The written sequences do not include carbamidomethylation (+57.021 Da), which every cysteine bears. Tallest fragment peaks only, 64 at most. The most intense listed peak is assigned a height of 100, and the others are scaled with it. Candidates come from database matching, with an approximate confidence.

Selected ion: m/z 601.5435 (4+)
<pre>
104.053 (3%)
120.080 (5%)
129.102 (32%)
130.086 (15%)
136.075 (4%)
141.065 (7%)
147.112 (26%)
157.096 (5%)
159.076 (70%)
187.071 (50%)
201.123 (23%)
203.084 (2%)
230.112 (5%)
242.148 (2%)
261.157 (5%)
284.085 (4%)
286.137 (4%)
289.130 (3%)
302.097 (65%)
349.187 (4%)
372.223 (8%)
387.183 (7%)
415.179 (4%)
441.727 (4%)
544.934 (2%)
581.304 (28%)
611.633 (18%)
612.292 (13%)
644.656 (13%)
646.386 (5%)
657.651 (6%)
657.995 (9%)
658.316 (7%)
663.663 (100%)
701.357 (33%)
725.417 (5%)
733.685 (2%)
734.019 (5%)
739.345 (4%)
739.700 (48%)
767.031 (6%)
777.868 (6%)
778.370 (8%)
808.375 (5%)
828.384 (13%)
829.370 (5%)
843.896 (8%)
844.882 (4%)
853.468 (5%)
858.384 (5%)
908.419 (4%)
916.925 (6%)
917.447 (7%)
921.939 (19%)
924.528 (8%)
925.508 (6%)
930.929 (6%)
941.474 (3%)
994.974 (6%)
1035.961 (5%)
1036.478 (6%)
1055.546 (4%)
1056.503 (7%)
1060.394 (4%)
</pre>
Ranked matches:
  DADIGVAEAERDAGIREAECKK (prob. 0.90)
Modified residues: only the fixed ones
Formula: C97H163N31O38S
Calculated mass: 2402.1496 Da
Matched intensity: 65%
Bond coverage: 7 of 21
Organism: Homo sapiens
Neutral mass: 2402.145 Da
Residues whose order the peaks leave open: D1-A2, A7-D12, A13-K21
Annotated peaks: 663.663: y18^3; 159.076: a2; 302.097: b3; 187.071: b2; 739.700: y20^3; 701.357: y19^3; 129.102: y1-H2O; 581.304: y10^2; 147.112: y1; 611.633: y16^3; 130.086: y1-NH3; 644.656: y17^3; 387.183: a4; 157.096: GV internal; 284.085: b3-H2O; 286.137: DIG internal; 415.179: b4; 289.130: CK internal; 242.148: AGI internal

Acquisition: The sample was taken from Homo sapiens. Sample details: extract: whole proteome; method: triplex SILAC (light/medium/heavy), basic reversed-phase fractionation, Q Exactive; silac mix: light lenalidomide 1 uM, medium lenalidomide 10 uM, heavy DMSO; fraction: 07. The digest was prepared with trypsin. Fragmentation type: HCD.